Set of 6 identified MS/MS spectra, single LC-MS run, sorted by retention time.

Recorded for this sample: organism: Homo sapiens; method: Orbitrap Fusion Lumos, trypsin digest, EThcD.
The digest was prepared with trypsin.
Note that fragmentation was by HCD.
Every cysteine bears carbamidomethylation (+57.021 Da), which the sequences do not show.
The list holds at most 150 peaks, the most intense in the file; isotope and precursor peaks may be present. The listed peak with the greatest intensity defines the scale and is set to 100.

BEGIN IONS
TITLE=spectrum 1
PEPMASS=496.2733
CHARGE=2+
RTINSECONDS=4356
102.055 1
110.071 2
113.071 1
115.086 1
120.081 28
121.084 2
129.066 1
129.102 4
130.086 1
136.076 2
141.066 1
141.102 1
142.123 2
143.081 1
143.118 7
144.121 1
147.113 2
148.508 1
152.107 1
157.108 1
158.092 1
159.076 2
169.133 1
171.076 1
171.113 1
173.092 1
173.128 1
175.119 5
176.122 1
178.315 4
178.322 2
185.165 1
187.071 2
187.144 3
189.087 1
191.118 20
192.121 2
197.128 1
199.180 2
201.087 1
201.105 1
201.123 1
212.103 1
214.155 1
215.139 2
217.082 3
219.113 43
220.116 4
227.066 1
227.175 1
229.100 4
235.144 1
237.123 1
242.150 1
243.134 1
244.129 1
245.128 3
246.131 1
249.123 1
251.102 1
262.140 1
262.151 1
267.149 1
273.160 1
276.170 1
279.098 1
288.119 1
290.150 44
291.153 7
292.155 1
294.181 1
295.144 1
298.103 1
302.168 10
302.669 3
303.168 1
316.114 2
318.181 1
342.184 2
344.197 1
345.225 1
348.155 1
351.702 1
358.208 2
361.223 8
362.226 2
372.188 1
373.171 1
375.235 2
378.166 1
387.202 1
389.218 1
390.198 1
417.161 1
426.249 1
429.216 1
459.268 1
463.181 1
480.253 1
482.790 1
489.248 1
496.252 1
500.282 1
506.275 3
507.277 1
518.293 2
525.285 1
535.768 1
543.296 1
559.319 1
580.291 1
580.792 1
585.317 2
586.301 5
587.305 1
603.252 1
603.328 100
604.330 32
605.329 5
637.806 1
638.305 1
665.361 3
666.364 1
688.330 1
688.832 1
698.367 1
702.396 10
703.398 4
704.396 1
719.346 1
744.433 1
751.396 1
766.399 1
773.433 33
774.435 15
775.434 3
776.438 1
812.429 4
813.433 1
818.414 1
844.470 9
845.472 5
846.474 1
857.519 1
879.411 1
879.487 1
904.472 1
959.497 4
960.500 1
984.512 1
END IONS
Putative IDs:
1. FAAVPMLSR | 0.99
Modifications: none; Chemical formula: C45H74N12O11S; Order not fixed by the main ion series: none
Interpreted peaks: 175.119: y(1)+, 262.151: y(2)+, 375.235: y(3)+, 506.275: y(4)+, 603.328: y(5)+, 302.168: y(5)++, 702.396: y(6)+, 351.702: y(6)++, 773.433: y(7)+, 844.470: y(8)+, 219.113: b(2)+, 290.150: b(3)+, 389.218: b(4)+, 157.108: y(1)-H2O+, 158.092: y(1)-NH3+, 358.208: y(3)-NH3+, 489.248: y(4)-NH3+, 585.317: y(5)-H2O+, 586.301: y(5)-NH3+, 191.118: a(2)+, 361.223: a(4)+, 115.086: internal AA-CO, 143.081: internal AA, 143.118: internal AV-CO, 169.133: internal VP-CO, 171.113: internal AV, 173.128: internal LS-CO, 197.128: internal VP, 201.105: internal PM-CO, 201.123: internal LS, 229.100: internal PM, 242.150: internal AAV, 342.184: internal PML, 429.216: internal PMLS, 120.081: imm. F, 121.084: imm. F M+1, 144.121: internal AV-CO M+1, 176.122: y(1)+ M+1, 192.121: a(2)+ M+1, 220.116: b(2)+ M+1, 291.153: b(3)+ M+1, 292.155: b(3)+ M+2, 302.669: y(5)++ M+1, 303.168: y(5)++ M+2, 362.226: a(4)+ M+1, 507.277: y(4)+ M+1, 587.305: y(5)-NH3+ M+1, 604.330: y(5)+ M+1, 605.329: y(5)+ M+2, 703.398: y(6)+ M+1, 704.396: y(6)+ M+2, 774.435: y(7)+ M+1, 775.434: y(7)+ M+2, 776.438: y(7)+ M+3, 845.472: y(8)+ M+1, 846.474: y(8)+ M+2

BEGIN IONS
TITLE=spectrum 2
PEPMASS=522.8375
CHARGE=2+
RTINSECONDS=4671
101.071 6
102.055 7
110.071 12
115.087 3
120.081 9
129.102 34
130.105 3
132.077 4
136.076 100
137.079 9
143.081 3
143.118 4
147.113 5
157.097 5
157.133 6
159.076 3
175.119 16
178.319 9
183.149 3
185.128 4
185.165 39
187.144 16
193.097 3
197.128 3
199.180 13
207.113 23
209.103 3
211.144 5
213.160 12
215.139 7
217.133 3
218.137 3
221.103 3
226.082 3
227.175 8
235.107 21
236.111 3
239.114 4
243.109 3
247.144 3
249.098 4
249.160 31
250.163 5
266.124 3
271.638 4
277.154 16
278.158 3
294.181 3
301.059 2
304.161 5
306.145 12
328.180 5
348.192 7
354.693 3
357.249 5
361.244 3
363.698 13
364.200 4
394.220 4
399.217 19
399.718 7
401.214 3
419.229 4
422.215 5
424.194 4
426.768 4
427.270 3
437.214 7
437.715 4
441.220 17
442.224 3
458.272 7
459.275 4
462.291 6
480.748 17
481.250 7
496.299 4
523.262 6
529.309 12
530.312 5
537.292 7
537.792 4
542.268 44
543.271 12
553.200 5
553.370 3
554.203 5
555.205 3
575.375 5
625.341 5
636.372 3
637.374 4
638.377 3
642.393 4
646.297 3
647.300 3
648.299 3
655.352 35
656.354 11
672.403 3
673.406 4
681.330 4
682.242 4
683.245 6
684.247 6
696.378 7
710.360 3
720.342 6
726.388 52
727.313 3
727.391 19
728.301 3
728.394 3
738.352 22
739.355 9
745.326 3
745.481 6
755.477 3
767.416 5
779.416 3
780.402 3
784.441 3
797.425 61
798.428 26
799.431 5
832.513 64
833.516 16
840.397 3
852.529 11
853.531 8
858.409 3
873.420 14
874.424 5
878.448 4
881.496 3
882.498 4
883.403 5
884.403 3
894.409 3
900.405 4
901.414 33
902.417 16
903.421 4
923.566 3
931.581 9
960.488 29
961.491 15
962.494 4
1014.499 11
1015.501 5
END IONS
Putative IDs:
1. IVSGILTTLK | 0.90
Modifications: none; Chemical formula: C48H89N11O14; Order not fixed by the main ion series: G4-I5, T8-L9
Interpreted peaks: 147.113: y(1)+, 361.244: y(3)+, 462.291: y(4)+, 575.375: y(5)+, 745.481: y(7)+, 832.513: y(8)+, 931.581: y(9)+, 213.160: b(2)+, 129.102: y(1)-H2O+, 185.165: a(2)+, 130.105: y(1)-H2O+ M+1, 833.516: y(8)+ M+1
Looks chimeric with: GVQHTTGGYLLYAALTHER (4+, m/z 522.52): 157.097: b(2)+, 175.119: y(1)+, 304.161: y(2)+, 422.215: b(4)+, 441.220: y(3)+, 523.262: b(5)+, 542.268: y(4)+, 655.352: y(5)+, 681.330: b(7)+, 726.388: y(6)+, 738.352: b(8)+, 797.425: y(7)+, 901.414: b(9)+, 960.488: y(8)+, 1014.499: b(10)+

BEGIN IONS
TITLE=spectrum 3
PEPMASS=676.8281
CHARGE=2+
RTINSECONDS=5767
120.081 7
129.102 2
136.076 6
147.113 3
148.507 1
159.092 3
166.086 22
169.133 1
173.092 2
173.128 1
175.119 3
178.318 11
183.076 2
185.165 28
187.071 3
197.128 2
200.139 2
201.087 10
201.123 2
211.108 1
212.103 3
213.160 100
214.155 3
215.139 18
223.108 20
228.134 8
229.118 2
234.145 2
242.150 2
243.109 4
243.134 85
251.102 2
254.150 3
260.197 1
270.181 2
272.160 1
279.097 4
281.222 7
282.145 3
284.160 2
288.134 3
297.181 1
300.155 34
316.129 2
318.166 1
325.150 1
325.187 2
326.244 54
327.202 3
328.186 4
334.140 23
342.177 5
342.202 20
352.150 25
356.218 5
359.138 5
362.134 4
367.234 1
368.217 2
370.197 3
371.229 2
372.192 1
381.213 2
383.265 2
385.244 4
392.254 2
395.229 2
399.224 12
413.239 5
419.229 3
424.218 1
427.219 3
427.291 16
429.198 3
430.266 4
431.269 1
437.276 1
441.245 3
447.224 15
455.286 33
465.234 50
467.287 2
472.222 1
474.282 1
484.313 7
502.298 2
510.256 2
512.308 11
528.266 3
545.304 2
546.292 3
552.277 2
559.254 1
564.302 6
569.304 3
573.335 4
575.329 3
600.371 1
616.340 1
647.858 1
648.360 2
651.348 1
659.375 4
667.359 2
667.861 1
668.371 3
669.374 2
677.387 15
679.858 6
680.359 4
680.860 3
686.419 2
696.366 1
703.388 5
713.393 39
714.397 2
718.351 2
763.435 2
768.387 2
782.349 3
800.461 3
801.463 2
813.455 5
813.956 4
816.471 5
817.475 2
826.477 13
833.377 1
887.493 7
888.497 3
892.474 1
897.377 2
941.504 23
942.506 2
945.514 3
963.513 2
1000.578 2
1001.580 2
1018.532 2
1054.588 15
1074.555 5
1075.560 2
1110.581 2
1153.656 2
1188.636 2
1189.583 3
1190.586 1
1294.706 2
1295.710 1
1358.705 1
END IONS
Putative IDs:
1. YDEELQTWLR | 0.90
Modifications: none; Chemical formula: C61H89N15O20; Order not fixed by the main ion series: W8-L9
Interpreted peaks: 175.119: y(1)+, 474.282: y(3)+, 575.329: y(4)+, 703.388: y(5)+, 816.471: y(6)+, 945.514: y(7)+, 1074.555: y(8)+, 1189.583: y(9)+, 279.097: b(2)+, 251.102: a(2)+, 136.076: imm. Y, 159.092: imm. W, 817.475: y(6)+ M+1, 1075.560: y(8)+ M+1, 1190.586: y(9)+ M+1
Looks chimeric with: VQVNQVPGGM[+15.9949]ISNLANQLK (3+, m/z 676.03): 147.113: y(1)+, 228.134: b(2)+, 260.197: y(2)+, 327.202: b(3)+, 441.245: b(4)+, 502.298: y(4)+, 569.304: b(5)+, 573.335: y(5)+, 668.371: b(6)+, 686.419: y(6)+, 800.461: y(7)+, 887.493: y(8)+, 1000.578: y(9)+, 1358.705: y(13)+

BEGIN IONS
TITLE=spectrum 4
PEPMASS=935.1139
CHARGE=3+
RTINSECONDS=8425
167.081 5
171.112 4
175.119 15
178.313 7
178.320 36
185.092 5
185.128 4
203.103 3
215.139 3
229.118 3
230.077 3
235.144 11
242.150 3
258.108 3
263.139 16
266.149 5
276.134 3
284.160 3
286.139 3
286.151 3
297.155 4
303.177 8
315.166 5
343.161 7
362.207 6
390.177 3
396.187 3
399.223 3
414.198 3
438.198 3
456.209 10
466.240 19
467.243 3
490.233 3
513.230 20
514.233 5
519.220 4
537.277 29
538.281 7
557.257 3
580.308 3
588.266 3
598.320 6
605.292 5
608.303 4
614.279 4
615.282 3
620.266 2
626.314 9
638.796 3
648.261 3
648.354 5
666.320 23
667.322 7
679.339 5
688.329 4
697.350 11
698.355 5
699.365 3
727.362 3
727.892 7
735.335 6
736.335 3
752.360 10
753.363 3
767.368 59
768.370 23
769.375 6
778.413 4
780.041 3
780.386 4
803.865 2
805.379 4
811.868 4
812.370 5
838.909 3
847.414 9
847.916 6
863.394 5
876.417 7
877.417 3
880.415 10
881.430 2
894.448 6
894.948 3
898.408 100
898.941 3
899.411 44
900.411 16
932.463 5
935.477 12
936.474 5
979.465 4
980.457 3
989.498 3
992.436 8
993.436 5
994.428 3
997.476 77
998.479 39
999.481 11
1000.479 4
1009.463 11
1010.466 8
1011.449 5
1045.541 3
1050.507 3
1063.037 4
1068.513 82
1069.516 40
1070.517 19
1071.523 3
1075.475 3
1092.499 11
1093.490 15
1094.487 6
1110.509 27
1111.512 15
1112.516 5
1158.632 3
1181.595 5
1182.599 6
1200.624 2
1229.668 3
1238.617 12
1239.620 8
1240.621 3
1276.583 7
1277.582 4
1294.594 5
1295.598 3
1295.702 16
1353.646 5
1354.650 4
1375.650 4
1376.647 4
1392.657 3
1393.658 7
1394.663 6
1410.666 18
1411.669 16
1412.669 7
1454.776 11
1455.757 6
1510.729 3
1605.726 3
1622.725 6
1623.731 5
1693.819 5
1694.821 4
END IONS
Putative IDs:
1. YVVENFQETPSVGDGLAVMTEAYQR | 0.99
Modifications: none; Chemical formula: C123H187N31O42S; Order not fixed by the main ion series: Y1-V2, E4-N5, P10-S11
Interpreted peaks: 175.119: y(1)+, 303.177: y(2)+, 466.240: y(3)+, 537.277: y(4)+, 666.320: y(5)+, 767.368: y(6)+, 898.408: y(7)+, 997.476: y(8)+, 1068.513: y(9)+, 1181.595: y(10)+, 1238.617: y(11)+, 1353.646: y(12)+, 1410.666: y(13)+, 1693.819: y(16)+, 847.414: y(16)++, 263.139: b(2)+, 362.207: b(3)+, 605.292: b(5)+, 752.360: b(6)+, 880.415: b(7)+, 1009.463: b(8)+, 1110.509: b(9)+, 1294.594: b(11)+, 1393.658: b(12)+, 1622.725: b(15)+, 286.151: y(2)-NH3+, 979.465: y(8)-H2O+, 490.233: y(8)-H2O++, 1050.507: y(9)-H2O+, 1392.657: y(13)-H2O+, 588.266: b(5)-NH3+, 735.335: b(6)-NH3+, 863.394: b(7)-NH3+, 992.436: b(8)-NH3+, 1092.499: b(9)-H2O+, 1093.490: b(9)-NH3+, 1276.583: b(11)-H2O+, 1375.650: b(12)-H2O+, 235.144: a(2)+, 167.081: internal PS-H2O, 171.112: internal GL, 185.092: internal PS, 185.128: internal LA, 229.118: internal VE, 230.077: internal GDG, 242.150: internal GLA, 258.108: internal QE, 266.149: internal PSV-H2O, 276.134: internal FQ, 284.160: internal PSV, 286.139: internal TPS, 343.161: internal VEN, 390.177: internal NFQ, 456.209: internal QETP, 513.230: internal PSVGDG, 519.220: internal ENFQ, 467.243: y(3)+ M+1, 514.233: internal PSVGDG M+1, 538.281: y(4)+ M+1, 667.322: y(5)+ M+1, 736.335: b(6)-NH3+ M+1, 753.363: b(6)+ M+1, 768.370: y(6)+ M+1, 769.375: y(6)+ M+2, 847.916: y(16)++ M+1, 899.411: y(7)+ M+1, 900.411: y(7)+ M+2, 993.436: b(8)-NH3+ M+1, 998.479: y(8)+ M+1, 999.481: y(8)+ M+2, 1000.479: y(8)+ M+3, 1010.466: b(8)+ M+1, 1069.516: y(9)+ M+1, 1070.517: y(9)+ M+2, 1071.523: y(9)+ M+3, 1094.487: b(9)-NH3+ M+1, 1111.512: b(9)+ M+1, 1112.516: b(9)+ M+2, 1182.599: y(10)+ M+1, 1239.620: y(11)+ M+1, 1240.621: y(11)+ M+2, 1277.582: b(11)-H2O+ M+1, 1295.598: b(11)+ M+1, 1354.650: y(12)+ M+1, 1376.647: b(12)-H2O+ M+1, 1394.663: b(12)+ M+1, 1411.669: y(13)+ M+1, 1412.669: y(13)+ M+2, 1623.731: b(15)+ M+1, 1694.821: y(16)+ M+1

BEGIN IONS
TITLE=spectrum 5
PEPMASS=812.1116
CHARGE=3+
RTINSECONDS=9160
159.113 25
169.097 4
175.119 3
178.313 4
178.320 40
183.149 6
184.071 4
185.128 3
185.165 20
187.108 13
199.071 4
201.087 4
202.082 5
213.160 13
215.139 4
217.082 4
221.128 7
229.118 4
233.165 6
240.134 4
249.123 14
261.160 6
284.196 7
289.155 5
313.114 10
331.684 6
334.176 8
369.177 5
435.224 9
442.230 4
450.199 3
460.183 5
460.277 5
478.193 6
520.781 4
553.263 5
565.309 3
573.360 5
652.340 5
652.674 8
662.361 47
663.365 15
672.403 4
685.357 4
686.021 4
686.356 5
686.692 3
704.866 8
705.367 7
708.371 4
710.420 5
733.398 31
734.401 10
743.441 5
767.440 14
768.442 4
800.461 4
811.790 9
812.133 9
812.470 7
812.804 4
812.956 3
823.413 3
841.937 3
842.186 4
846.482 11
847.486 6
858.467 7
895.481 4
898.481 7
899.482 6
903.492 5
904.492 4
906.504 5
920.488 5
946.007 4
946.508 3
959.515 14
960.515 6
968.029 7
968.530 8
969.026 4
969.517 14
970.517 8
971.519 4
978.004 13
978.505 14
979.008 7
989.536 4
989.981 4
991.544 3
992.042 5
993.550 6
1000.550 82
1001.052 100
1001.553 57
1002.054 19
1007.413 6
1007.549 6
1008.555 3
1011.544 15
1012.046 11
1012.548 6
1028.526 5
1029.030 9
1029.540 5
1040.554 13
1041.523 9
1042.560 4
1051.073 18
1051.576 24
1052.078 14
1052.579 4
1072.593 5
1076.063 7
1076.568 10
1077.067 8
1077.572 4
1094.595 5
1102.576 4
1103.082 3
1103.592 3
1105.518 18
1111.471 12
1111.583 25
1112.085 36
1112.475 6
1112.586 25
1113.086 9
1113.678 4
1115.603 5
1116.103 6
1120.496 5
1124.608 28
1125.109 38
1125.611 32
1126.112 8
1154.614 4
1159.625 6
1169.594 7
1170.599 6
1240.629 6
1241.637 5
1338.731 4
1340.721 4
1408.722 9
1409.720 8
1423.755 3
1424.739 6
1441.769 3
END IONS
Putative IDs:
1. SVFTPLARPELETFLAPYGLGR | 0.99
Modifications: none; Chemical formula: C114H176N28O31; Order not fixed by the main ion series: S1-V2, P5-L6, A7-E12, Y18-G21
Interpreted peaks: 175.119: y(1)+, 565.309: y(5)+, 662.361: y(6)+, 331.684: y(6)++, 733.398: y(7)+, 846.482: y(8)+, 993.550: y(9)+, 1094.595: y(10)+, 895.481: y(16)++, 1000.550: y(18)++, 1051.073: y(19)++, 1124.608: y(20)++, 187.108: b(2)+, 334.176: b(3)+, 435.224: b(4)+, 1340.721: b(12)+, 1441.769: b(13)+, 991.544: y(18)-H2O++, 992.042: y(18)-NH3++, 1042.560: y(19)-NH3++, 1115.603: y(20)-H2O++, 169.097: b(2)-H2O+, 1423.755: b(13)-H2O+, 1424.739: b(13)-NH3+, 159.113: a(2)+, 663.365: y(6)+ M+1, 734.401: y(7)+ M+1, 847.486: y(8)+ M+1, 1001.052: y(18)++ M+1, 1001.553: y(18)++ M+2, 1002.054: y(18)++ M+3, 1051.576: y(19)++ M+1, 1052.078: y(19)++ M+2, 1052.579: y(19)++ M+3, 1116.103: y(20)-H2O++ M+1, 1125.109: y(20)++ M+1, 1125.611: y(20)++ M+2, 1126.112: y(20)++ M+3

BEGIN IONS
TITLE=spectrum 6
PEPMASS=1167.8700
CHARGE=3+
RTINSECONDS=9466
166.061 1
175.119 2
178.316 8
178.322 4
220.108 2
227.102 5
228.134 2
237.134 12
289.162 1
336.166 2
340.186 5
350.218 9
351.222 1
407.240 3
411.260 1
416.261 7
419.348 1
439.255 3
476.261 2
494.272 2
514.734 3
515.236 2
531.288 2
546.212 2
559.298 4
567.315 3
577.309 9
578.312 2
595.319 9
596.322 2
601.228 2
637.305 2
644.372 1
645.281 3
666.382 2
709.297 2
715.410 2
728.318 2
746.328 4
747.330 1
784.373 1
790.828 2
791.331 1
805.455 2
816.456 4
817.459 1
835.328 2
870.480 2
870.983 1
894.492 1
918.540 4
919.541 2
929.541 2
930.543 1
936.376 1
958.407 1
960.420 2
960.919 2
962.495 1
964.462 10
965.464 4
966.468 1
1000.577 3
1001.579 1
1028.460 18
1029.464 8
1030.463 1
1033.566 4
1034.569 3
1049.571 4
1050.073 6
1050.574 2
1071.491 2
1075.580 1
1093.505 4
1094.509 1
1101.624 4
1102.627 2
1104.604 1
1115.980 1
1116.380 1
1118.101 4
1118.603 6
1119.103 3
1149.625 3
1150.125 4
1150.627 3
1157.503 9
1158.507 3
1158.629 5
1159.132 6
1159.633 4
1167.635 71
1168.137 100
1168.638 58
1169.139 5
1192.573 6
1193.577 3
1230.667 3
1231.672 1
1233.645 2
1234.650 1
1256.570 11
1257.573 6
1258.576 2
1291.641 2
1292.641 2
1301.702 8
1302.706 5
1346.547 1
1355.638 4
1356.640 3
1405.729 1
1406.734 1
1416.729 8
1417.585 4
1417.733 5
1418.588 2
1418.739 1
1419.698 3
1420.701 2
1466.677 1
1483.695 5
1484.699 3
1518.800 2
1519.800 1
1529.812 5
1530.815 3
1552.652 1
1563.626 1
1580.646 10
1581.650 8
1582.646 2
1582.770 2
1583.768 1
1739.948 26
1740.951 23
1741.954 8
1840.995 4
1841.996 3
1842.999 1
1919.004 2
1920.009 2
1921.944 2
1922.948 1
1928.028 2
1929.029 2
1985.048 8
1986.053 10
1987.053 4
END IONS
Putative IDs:
1. MNHYVTPDLCDAYPELVQVVEPM[+15.9949]FSNFGGR | 0.99
Modifications: oxidation on M23; Chemical formula: C155H229N39O48S3; Order not fixed by the main ion series: M1-Y4, P7-D8, C10-D11, P14-L16, P22-M23, S25-F27
Interpreted peaks: 175.119: y(1)+, 289.162: y(3)+, 637.305: y(6)+, 784.373: y(7)+, 1028.460: y(9)+, 514.734: y(9)++, 1157.503: y(10)+, 1256.570: y(11)+, 1355.638: y(12)+, 1483.695: y(13)+, 1582.770: y(14)+, 1921.944: y(17)+, 546.212: b(4)+, 645.281: b(5)+, 746.328: b(6)+, 958.407: b(8)+, 1071.491: b(9)+, 1346.547: b(11)+, 1417.585: b(12)+, 709.297: b(12)++, 1580.646: b(13)+, 790.828: b(13)++, 960.420: b(16)++, 964.462: y(9)-CH4SO+, 1093.505: y(10)-CH4SO+, 1192.573: y(11)-CH4SO+, 1291.641: y(12)-CH4SO+, 1419.698: y(13)-CH4SO+, 1466.677: y(13)-NH3+, 728.318: b(6)-H2O+, 1563.626: b(13)-NH3+, 1552.652: a(13)+, 340.186: internal PEL, 439.255: internal PELV, 567.315: internal PELVQ, 601.228: internal PDLCD, 666.382: internal PELVQV, 515.236: y(9)++ M+1, 747.330: b(6)+ M+1, 791.331: b(13)++ M+1, 960.919: b(16)++ M+1, 965.464: y(9)-CH4SO+ M+1, 966.468: y(9)-CH4SO+ M+2, 1029.464: y(9)+ M+1, 1030.463: y(9)+ M+2, 1094.509: y(10)-CH4SO+ M+1, 1158.507: y(10)+ M+1, 1193.577: y(11)-CH4SO+ M+1, 1257.573: y(11)+ M+1, 1258.576: y(11)+ M+2, 1292.641: y(12)-CH4SO+ M+1, 1356.640: y(12)+ M+1, 1418.588: b(12)+ M+1, 1420.701: y(13)-CH4SO+ M+1, 1484.699: y(13)+ M+1, 1581.650: b(13)+ M+1, 1582.646: b(13)+ M+2, 1583.768: y(14)+ M+1, 1922.948: y(17)+ M+1
Looks chimeric with: VHIGSTPLLDAETALTALDAAVR (2+, m/z 1167.64): 237.134: b(2)+, 350.218: b(3)+, 407.240: b(4)+, 416.261: y(4)+, 494.272: b(5)+, 531.288: y(5)+, 595.319: b(6)+, 644.372: y(6)+, 715.410: y(7)+, 805.455: b(8)+, 816.456: y(8)+, 918.540: b(9)+, 929.541: y(9)+, 1000.577: y(10)+, 1033.566: b(10)+, 1101.624: y(11)+, 1104.604: b(11)+, 1230.667: y(12)+, 1233.645: b(12)+, 1301.702: y(13)+, 1405.729: b(14)+, 1416.729: y(14)+, 1529.812: y(15)+, 1739.948: y(17)+, 1840.995: y(18)+, 1919.004: b(19)+, 1928.028: y(19)+, 1985.048: y(20)+